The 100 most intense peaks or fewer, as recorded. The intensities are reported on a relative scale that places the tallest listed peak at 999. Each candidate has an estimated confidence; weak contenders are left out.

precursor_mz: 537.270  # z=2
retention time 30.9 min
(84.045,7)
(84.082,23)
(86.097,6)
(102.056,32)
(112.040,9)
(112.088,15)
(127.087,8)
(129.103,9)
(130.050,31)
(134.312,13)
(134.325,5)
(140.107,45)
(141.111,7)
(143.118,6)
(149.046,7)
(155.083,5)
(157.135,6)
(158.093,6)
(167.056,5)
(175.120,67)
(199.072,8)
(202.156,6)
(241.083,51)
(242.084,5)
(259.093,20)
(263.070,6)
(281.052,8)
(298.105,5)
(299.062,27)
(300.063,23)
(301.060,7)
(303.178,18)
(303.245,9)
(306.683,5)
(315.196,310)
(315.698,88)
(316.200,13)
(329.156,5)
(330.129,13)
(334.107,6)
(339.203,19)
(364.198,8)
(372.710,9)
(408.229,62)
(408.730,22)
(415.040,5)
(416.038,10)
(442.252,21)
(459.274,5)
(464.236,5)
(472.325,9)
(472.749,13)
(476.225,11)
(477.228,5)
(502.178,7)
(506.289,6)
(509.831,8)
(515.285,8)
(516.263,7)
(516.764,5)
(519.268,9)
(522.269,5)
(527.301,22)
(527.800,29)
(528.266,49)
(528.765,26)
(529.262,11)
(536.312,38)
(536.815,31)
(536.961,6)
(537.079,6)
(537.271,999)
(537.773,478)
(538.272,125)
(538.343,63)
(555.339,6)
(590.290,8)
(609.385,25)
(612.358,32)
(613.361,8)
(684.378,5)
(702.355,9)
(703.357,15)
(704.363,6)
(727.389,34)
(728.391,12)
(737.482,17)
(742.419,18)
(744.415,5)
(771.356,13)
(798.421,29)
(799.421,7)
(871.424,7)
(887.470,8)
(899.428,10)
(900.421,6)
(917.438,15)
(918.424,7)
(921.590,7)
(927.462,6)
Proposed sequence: [Acetyl]-SEADGLRQR
P(correct): 0.99
Mods: acetylation on the N-terminus; Chemical formula: C42H72N16O17; Matched intensity: 79%; Cleavages seen: 8 of 8; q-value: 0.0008; Organism: Homo sapiens; Observed mass: 1072.525 Da
Annotated peaks:
84.05,imm. E-H2O
86.10,imm. L/I
102.06,a1
112.09,imm. R-NH3
130.05,b1
158.09,y1-NH3
175.12,y1
241.08,b2-H2O
242.08,b2-H2O+i
259.09,b2
303.18,y2
306.68,y5-NH3²⁺
315.20,y5²⁺
315.70,y5²⁺+i
316.20,y5²⁺+2i
330.13,b3
364.20,y6-NH3²⁺
372.71,y6²⁺
408.23,y7²⁺
408.73,y7²⁺+i
442.25,y3-NH3
459.27,y3
464.24,y8-NH3²⁺
472.75,y8²⁺
502.18,b5
528.27,parent-H2O²⁺
528.77,parent-H2O²⁺+i
529.26,parent-H2O²⁺+2i
537.27,parent²⁺
537.77,parent²⁺+i
538.27,parent²⁺+2i
555.34,y4-NH3
612.36,y5-NH3
613.36,y5-NH3+i
727.39,y6-NH3
728.39,y6-NH3+i
744.42,y6
771.36,b7
798.42,y7-NH3
799.42,y7-NH3+i
871.42,a8
899.43,b8
927.46,y8-NH3

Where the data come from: Taxon: Homo sapiens. Recorded for this sample: strain: U2OS; material: cells (histone gel bands from total extract). The digest was prepared with trypsin. MS/MS on Q Exactive HF, fragmentation by HCD.